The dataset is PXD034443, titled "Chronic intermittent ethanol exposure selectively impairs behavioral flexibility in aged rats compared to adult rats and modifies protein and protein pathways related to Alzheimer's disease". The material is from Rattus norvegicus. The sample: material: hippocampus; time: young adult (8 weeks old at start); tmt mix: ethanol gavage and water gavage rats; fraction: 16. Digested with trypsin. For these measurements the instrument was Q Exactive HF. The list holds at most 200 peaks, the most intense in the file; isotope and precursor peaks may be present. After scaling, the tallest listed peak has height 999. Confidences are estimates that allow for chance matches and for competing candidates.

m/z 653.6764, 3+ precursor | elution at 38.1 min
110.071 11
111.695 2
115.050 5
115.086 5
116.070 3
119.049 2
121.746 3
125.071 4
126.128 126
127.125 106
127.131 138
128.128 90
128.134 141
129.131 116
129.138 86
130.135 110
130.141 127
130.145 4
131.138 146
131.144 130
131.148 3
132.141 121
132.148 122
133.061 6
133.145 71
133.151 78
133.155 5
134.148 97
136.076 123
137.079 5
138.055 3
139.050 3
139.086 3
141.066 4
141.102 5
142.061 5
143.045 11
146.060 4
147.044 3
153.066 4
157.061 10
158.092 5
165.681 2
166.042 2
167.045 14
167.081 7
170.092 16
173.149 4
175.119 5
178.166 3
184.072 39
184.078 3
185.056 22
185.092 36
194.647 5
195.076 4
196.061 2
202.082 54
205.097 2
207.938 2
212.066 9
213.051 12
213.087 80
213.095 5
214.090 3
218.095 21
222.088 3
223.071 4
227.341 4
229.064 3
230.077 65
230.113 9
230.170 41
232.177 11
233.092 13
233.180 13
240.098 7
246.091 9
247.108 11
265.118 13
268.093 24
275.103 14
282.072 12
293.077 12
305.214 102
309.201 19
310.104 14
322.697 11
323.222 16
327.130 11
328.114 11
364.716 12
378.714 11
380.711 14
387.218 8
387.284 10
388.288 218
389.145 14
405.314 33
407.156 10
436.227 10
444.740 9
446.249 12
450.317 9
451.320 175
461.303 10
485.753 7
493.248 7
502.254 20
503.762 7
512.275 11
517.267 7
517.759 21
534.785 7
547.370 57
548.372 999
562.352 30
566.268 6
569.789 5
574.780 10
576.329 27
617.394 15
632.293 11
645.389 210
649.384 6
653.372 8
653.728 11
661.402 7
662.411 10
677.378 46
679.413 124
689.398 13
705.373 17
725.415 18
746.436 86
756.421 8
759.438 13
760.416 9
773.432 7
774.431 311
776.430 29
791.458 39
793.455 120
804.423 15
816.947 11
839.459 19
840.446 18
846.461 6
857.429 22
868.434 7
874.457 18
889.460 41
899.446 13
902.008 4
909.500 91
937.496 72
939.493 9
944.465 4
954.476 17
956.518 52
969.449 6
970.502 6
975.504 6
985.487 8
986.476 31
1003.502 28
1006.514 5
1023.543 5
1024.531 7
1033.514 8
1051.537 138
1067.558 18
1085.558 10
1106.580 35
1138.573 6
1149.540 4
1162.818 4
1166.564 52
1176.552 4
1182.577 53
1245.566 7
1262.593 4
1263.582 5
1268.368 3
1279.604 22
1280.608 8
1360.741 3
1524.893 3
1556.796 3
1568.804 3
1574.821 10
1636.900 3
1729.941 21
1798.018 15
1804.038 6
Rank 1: NDPDK[+304.2071]EYNMPK[+304.2071]
Probability: 99%
Competing matches: none
Mods: a TMTpro tag on K5 and a TMTpro tag on K11; Chemical formula: C73[13C]14H137N17[15N]4O27S; Error: +0.5 ppm; Backbone bonds with an ion: 9 of 10; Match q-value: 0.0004; Protein match: Exocyst complex component 7 (Exoc7, O54922); Residues: 403-413; Precursor neutral mass: 1958.007 Da
Ion assignments: 126.13 is reporter ion, 127.13 is reporter ion, 127.13 is reporter ion, 128.13 is reporter ion, 128.13 is reporter ion, 129.13 is reporter ion, 129.14 is reporter ion, 130.14 is reporter ion, 130.14 is reporter ion, 130.15 is reporter ion, 131.14 is reporter ion, 131.14 is reporter ion, 131.15 is reporter ion, 132.14 is reporter ion, 132.15 is reporter ion, 133.15 is reporter ion, 133.15 is reporter ion, 133.16 is reporter ion, 134.15 is reporter ion, 136.08 is immonium Y, 137.08 is immonium Y isotope, 185.09 is internal-DP-CO, 202.08 is a2, 212.07 is b2-H2O, 213.05 is b2-NH3, 213.09 is internal-DP, 214.09 is internal-DP isotope, 218.10 is internal-NM-CO, 230.08 is b2, 246.09 is internal-NM, 305.21 is tag ion, 310.10 is b3-NH3, 327.13 is b3, 328.11 is internal-DPD, 389.15 is internal-EYN-H2O, 407.16 is internal-EYN, 451.32 is y1, 493.25 is b6-H2O++, 502.25 is b6++, 548.37 is y2, 562.35 is internal-K[+304.2071]E, 574.78 is b7-H2O++, 632.29 is b8-NH3++, 645.39 is internal-PDK[+304.2071], 661.40 is y3-H2O, 677.38 is internal-DK[+304.2071]E, 679.41 is y3, 725.42 is internal-K[+304.2071]EY, 759.44 is y7++, 760.42 is internal-DPDK[+304.2071], 774.43 is internal-PDK[+304.2071]E, 776.43 is y4-NH3, 793.46 is y4, 816.95 is y8++, 839.46 is internal-K[+304.2071]EYN, 840.45 is internal-DK[+304.2071]EY, 846.46 is a5, 857.43 is b5-NH3, 874.46 is b5, 937.50 is internal-PDK[+304.2071]EY, 939.49 is y5-NH3, 956.52 is y5, 975.50 is a6, 985.49 is b6-H2O, 986.48 is b6-NH3, 1003.50 is b6, 1051.54 is internal-PDK[+304.2071]EYN, 1067.56 is y6-H2O, 1085.56 is y6, 1138.57 is a7, 1149.54 is b7-NH3, 1166.56 is b7, 1262.59 is b8-H2O, 1263.58 is b8-NH3, 1729.94 is y9